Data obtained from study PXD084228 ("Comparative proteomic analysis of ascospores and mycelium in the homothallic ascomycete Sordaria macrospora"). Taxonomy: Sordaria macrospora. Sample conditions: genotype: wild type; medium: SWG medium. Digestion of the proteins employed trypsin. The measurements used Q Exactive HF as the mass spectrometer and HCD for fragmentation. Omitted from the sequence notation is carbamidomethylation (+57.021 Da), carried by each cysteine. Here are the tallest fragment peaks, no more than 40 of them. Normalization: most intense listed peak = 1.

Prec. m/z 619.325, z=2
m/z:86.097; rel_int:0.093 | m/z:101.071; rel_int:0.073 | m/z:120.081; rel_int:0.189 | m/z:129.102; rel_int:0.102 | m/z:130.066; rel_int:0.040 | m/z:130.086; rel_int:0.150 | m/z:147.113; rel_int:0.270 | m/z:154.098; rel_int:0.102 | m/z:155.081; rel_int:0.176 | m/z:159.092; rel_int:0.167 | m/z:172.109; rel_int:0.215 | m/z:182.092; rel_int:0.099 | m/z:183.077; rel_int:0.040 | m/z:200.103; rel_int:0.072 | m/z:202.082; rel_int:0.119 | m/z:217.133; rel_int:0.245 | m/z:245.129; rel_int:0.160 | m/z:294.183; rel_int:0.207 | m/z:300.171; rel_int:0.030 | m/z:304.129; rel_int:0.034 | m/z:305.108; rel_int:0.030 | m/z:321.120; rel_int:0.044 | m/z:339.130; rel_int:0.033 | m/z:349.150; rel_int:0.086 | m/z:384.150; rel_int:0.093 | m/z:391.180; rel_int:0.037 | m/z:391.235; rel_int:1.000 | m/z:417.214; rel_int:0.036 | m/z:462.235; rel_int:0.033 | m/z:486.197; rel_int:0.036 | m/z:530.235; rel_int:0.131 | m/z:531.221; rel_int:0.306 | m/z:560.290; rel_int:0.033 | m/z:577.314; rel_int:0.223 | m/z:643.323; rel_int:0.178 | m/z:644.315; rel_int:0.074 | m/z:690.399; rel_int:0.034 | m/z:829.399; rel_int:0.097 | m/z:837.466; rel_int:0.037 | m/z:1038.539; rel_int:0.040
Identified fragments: y1 +K = 147.113, y2 +F = 294.183, y3 +P = 391.235, y4 +W = 577.314, y5 +L = 690.399, y6 +F = 837.466, y8 +SN = 1038.539, b2 +QA = 200.103, y1-H2O = 129.102, y1-NH3 = 130.086, y4-NH3 = 560.290, b2-H2O = 182.092, b2-NH3 = 183.077, b4-NH3 = 384.150, b5-H2O = 530.235, b5-NH3 = 531.221, b6-H2O = 643.323, b7-H2O = 829.399, a1 = 101.071, a2 = 172.109, SN internal = 202.082, PF-CO internal = 217.133, PF internal = 245.129, LW internal = 300.171, SNF internal = 349.150, SNFL internal = 462.235, imm(L/I) = 86.097, imm(F) = 120.081, imm(W) = 159.092
Ranking:
  QASNFLWPFK (firm, 99%)
Cleavages seen: 7 of 9 | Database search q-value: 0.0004 | Protein match: 60S ribosomal protein L7 (SMACR_02108, A0A8S8ZG88) | Species: Sordaria macrospora | Precursor neutral mass: 1236.635 Da | Order not shown by the fragments: Q1-A2, S3-N4